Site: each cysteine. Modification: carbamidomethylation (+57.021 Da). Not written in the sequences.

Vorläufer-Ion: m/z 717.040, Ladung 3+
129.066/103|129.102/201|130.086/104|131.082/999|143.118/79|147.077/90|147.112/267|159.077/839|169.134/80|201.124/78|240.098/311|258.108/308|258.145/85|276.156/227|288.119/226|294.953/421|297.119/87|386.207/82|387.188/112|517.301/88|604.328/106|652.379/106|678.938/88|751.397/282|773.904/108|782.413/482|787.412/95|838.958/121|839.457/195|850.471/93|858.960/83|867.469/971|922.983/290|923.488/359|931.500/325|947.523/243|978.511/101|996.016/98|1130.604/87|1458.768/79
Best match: SAEQGLEMSRLPVFSLQEK, 0.99
Formula: C93H153N25O31S; Calculated mass: 2148.0885 Da; Cleavages seen: 13 of 18; Precursor neutral mass: 2148.098 Da
Fragment matches: 131.082: a2, 867.469: y15^2, 159.077: b2, 782.413: y13^2, 923.488: y16-17^2 M+1, 931.500: y16^2, 240.098: int(EQ-18), 258.108: int(EQ), 922.983: y16-17^2, 751.397: y6, 147.112: y1, 947.523: y8, 276.156: y2, 288.119: b3, 129.102: y1-18, 839.457: y14^2 M+1, 838.958: y14^2, 387.188: y3-17, 773.904: y13-17^2, 604.328: y5, 652.379: y11^2, 130.086: y1-17, 996.016: y17^2, 850.471: y7, 517.301: y4, 258.145: y2-18, 858.960: y15-17^2, 386.207: y3-18, 201.124: int(SL)

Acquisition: Sample from Homo sapiens. Sample details: material: lens fiber cells; extract: urea-insoluble fraction; lens region: cortex. The protein sample was treated with trypsin for digestion. Note that the data were acquired on Q Exactive with HCD fragmentation.